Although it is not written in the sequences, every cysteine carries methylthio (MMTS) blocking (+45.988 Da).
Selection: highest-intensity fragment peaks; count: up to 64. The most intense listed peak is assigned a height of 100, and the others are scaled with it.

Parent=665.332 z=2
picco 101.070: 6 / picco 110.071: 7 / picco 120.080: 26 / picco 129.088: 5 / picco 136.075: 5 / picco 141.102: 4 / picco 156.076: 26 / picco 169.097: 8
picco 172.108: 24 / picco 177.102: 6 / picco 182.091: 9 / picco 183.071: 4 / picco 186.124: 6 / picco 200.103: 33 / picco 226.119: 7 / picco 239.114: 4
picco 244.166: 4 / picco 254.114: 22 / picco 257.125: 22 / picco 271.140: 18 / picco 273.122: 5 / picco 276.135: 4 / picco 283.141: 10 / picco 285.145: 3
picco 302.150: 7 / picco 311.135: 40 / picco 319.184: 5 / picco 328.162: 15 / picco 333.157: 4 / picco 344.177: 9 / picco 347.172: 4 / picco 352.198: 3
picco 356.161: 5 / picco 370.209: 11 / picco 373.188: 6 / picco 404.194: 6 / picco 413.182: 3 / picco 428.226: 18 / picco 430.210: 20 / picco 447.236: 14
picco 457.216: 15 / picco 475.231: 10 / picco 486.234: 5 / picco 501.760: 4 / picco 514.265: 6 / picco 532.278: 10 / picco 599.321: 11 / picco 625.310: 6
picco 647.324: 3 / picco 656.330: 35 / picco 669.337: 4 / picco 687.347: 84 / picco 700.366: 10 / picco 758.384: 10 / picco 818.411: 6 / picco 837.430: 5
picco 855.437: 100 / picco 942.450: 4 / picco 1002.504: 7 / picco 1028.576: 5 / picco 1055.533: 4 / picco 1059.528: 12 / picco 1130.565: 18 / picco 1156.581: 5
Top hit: QAAGFPAPGYLTH
Est. probability: 0.99
Calculated mass: 1328.6513 Da
Explained intensity: 86%
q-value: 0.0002
Neutral mass: 1328.649 Da
Peak labels:
156.076	y1
257.125	y2
370.209	y3
687.347	y6
344.177	y6++
758.384	y7
855.437	y8
428.226	y8++
1002.504	y9
501.760	y9++
1059.528	y10
1130.565	y11
200.103	b2
271.140	b3
328.162	b4
475.231	b5
239.114	y2-H2O
352.198	y3-H2O
669.337	y6-H2O
837.430	y8-H2O
182.091	b2-H2O
254.114	b3-NH3
311.135	b4-NH3
457.216	b5-H2O
625.310	b7-H2O
942.450	b10-H2O
1055.533	b11-H2O
1156.581	b12-H2O
101.070	a1
172.108	a2
447.236	a5
656.330	p-H2O++
141.102	PA-CO internal
169.097	PA internal
226.119	APG internal
276.135	AGF internal
302.150	GFP internal
347.172	AAGF internal
373.188	AGFP internal
486.234	PAPGY internal
532.278	PGYLT internal
599.321	PAPGYL internal
110.071	immonium H
120.080	immonium F
136.075	immonium Y

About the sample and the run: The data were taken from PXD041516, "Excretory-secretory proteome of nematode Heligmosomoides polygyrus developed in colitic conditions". organism=Heligmosomoides polygyrus bakeri. Protein cleavage by trypsin. Data were collected on LTQ Orbitrap Elite.